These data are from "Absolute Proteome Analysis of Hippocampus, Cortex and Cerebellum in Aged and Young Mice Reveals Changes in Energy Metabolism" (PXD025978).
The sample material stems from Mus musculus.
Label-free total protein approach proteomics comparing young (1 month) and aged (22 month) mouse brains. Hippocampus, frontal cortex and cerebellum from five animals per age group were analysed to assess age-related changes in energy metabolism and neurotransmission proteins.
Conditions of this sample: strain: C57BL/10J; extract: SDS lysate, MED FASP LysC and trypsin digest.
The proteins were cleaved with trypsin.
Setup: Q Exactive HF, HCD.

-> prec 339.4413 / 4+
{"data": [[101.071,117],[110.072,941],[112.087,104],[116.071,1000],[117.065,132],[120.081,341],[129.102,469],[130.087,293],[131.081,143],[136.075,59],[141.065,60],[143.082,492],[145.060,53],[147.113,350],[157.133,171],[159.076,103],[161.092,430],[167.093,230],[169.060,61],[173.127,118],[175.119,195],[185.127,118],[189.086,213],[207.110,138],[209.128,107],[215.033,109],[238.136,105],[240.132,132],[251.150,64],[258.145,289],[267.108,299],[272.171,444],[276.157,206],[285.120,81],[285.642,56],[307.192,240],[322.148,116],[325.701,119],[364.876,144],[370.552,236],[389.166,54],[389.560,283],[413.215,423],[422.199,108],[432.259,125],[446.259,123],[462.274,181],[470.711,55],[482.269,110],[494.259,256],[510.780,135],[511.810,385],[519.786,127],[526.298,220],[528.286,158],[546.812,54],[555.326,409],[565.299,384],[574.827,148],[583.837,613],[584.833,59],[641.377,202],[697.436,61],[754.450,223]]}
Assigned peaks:
101.071,imm Q
110.072,imm H
112.087,imm R-NH3
117.065,internal GS-CO
129.102,y1-H2O
130.087,y1-NH3
131.081,internal TG-CO
141.065,internal TG-H2O
145.060,internal GS
147.113,y1
159.076,internal TG
161.092,a2
189.086,b2
207.110,y3^2
251.150,internal LH
258.145,y2-H2O
267.108,internal HE
276.157,y2
370.552,y9^3
389.560,y10^3
413.215,y3
462.274,y7^2
511.810,y8^2
526.298,y4
546.812,y9-NH3^2
555.326,y9^2
574.827,y10-H2O^2
583.837,y10^2
First choice: STGSVRQLLHEK (99%)
Formula: C57H99N19O19
Precursor error: -0.3 ppm
Bonds covered: 8 of 11
From protein: ATP-binding cassette sub-family E member 1 (Abce1, P61222)
Taxon: Mus musculus
Residues the ladder does not order: S1-T2, R6-L8